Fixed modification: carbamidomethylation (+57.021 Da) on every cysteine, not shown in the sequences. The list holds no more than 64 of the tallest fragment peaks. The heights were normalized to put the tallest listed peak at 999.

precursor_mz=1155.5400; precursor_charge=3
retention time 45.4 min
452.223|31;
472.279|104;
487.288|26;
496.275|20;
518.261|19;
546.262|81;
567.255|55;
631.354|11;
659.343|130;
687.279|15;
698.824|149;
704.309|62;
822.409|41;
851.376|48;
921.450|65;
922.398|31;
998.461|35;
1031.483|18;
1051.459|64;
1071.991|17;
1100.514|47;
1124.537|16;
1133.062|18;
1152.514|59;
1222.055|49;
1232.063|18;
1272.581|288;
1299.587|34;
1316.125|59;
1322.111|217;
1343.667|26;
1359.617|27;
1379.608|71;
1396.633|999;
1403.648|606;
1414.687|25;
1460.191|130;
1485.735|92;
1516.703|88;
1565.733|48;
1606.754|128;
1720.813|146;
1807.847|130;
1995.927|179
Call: YGDPLIYVTENGFSTSGGPIPFTEAFHDYNR
Estimated probability: 99%
Modifications: none; Precursor error: -0.4 ppm; Share of listed intensity explained: 85%; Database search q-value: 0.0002; Measured neutral mass: 3463.598 Da; Order not shown by the fragments: Y1-L5, E10-N11, S14-T15, P19-I20, E24-A25, Y29-R31
Annotated peaks:
452.223 y(3)
518.261 a(5)
546.262 b(5)
567.255 y(4)
659.343 b(6)
687.279 y(5)-17
698.824 y(11)^2+
704.309 y(5)
822.409 b(7)
851.376 y(6)
998.461 y(18)^2+
1051.459 y(8)
1071.991 y(19)^2+
1100.514 y(20)^2+
1152.514 y(9)
1222.055 y(22)^2+
1272.581 y(23)^2+
1299.587 y(10)
1322.111 y(24)^2+
1379.608 y(11)-17
1396.633 y(11)
1403.648 y(25)^2+
1460.191 y(26)^2+
1606.754 y(13)
1720.813 y(15)
1807.847 y(16)
1995.927 y(18)

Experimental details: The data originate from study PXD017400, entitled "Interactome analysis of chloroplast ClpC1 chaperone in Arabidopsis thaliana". Organism of origin: Arabidopsis thaliana. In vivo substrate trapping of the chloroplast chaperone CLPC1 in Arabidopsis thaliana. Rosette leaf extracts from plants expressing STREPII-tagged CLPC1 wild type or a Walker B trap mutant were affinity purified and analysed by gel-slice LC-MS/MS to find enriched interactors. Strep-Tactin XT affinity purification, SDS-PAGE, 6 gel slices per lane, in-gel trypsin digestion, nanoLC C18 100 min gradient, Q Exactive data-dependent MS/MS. Experimental condition: material: rosette leaf, StrepTactin affinity eluate. enzyme=trypsin. Instrument | Q Exactive.